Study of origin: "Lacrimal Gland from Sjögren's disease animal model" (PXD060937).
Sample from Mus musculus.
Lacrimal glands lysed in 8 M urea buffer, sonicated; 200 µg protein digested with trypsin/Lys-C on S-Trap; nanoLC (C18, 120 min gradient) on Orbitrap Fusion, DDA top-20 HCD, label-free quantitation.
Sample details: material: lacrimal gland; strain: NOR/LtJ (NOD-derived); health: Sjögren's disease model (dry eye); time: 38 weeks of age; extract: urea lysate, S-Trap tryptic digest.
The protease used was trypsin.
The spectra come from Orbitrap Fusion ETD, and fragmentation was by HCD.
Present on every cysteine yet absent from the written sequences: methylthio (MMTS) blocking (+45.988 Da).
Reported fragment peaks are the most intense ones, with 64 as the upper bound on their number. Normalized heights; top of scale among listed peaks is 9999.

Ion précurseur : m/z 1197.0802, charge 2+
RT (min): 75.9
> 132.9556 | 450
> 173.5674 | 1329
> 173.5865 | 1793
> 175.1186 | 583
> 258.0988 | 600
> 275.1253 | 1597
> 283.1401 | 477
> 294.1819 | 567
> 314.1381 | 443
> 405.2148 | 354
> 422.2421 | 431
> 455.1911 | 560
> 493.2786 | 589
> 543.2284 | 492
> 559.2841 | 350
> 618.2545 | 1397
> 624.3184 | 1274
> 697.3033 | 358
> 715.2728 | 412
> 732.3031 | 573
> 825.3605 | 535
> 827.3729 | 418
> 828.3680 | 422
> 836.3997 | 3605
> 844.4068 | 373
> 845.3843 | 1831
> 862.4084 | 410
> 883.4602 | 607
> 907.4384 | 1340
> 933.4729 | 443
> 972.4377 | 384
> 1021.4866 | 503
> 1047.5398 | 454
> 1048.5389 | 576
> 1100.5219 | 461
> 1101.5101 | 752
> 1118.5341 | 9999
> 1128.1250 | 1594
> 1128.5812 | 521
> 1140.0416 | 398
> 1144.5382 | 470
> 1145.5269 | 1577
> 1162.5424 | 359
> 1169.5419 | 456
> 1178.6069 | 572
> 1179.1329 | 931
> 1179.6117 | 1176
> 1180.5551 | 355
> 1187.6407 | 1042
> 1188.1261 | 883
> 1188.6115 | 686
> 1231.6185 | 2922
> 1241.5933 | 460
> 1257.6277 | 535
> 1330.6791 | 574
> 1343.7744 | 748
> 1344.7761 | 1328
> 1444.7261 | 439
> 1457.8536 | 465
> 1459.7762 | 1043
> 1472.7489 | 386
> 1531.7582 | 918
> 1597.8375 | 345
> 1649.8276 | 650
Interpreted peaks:
1118.5341,y10
836.3997,y7
1231.6185,y11
845.3843,b8-NH3
1145.5269,b11-NH3
618.2545,b6-NH3
907.4384,y8
624.3184,y5
1531.7582,y14
1101.5101,y10-NH3
493.2786,y4
1330.6791,y12
732.3031,b7-NH3
294.1819,y2
455.1911,b5-NH3
1257.6277,b12-H2O
1021.4866,y9
543.2284,int. PDMAQ
283.1401,b3-H2O
1144.5382,b11-H2O
1100.5219,y10-H2O
1444.7261,y13
422.2421,y3
862.4084,b8
844.4068,b8-H2O
1162.5424,b11
405.2148,y3-NH3
Ranked matches:
1. QTAGNYNLSNVLPNAPDMAQFK | high
Mods: none; Elemental formula: C104H161N29O34S; Error: -1.0 ppm; Share of listed intensity explained: 57%; Bonds covered: 12 of 21; Protein: ADP-ribosylation factor GTPase-activating protein 3 (Arfgap3, Q9D8S3); Observed mass: 2392.146 Da; Order not fixed by the main ion series: Q1-L8, P16-D17, F21-K22